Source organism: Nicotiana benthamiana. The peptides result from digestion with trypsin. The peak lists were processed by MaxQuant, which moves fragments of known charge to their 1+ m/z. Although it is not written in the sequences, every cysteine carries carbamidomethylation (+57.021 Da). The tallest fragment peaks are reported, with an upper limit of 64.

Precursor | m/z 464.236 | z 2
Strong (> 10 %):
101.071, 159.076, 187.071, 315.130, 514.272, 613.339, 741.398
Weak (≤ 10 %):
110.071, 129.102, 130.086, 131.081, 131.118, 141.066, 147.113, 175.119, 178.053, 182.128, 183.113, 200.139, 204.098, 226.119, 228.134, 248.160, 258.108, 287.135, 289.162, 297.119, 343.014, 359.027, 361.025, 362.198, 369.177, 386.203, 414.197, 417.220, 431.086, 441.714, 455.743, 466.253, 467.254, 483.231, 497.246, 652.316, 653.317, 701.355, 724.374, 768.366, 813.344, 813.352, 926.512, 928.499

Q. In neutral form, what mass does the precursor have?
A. That works out to 926.457 Da: (m/z − 1.00728) × 2.

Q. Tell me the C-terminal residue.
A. That is arginine (R).

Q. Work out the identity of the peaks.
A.
175.119: y1 +R
289.162: y2 +N
417.220: y3 +Q
514.272: y4 +P
613.339: y5 +V
741.398: y6 +Q
187.071: b2 +GE
315.130: b3 +Q
414.197: b4 +V
497.246: y4-NH3
724.374: y6-NH3
297.119: b3-H2O
159.076: a2
287.135: a3
386.203: a4
200.139: int(QV-CO)
226.119: int(PQ)
228.134: int(QV)
258.108: int(EQ)
101.071: Imm-Q

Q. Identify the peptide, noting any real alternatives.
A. GEQVPQNR
Chance of being right: 0.99

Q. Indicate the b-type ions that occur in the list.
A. b2, b3 and b4.